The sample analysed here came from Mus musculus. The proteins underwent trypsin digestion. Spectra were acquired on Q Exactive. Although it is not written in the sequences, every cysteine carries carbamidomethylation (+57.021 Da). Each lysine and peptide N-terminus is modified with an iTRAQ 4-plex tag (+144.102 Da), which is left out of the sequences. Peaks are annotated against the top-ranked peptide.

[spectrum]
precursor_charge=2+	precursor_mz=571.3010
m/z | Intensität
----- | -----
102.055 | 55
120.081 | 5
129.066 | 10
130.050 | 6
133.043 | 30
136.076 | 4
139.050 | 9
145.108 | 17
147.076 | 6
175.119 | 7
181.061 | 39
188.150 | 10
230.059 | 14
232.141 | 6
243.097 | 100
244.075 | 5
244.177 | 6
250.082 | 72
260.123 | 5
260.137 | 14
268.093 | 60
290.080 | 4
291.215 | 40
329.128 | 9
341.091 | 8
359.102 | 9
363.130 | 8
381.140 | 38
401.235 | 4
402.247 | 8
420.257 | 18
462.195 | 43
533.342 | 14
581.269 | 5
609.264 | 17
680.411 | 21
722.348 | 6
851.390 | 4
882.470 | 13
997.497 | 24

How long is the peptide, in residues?
The peptide is 7 residues long.

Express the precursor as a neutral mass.
1140.587 Da, calculated as (m/z − 1.00728) × 2.

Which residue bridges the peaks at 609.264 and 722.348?
Observed difference: 113.084. Matching residue: leucine or isoleucine (L/I). Residue mass: 113.084.

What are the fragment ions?
y1	291.22
y2	420.26
y3	533.34
y4	680.41
y6	882.47
b1	260.14
b3	462.20
b4	609.26
b5	722.35
b6	851.39
y2-H2O	402.25
a1	232.14
a4	581.27
Imm-E	102.06
Imm-F	120.08
whole tag	145.11

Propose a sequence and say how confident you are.
DSDFLEK, 0.99

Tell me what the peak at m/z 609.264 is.
Peak at m/z 609.264, assigned b4: the first 4 residues (DSDF), charge 1+.

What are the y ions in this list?
y1, y2, y3, y4 and y6.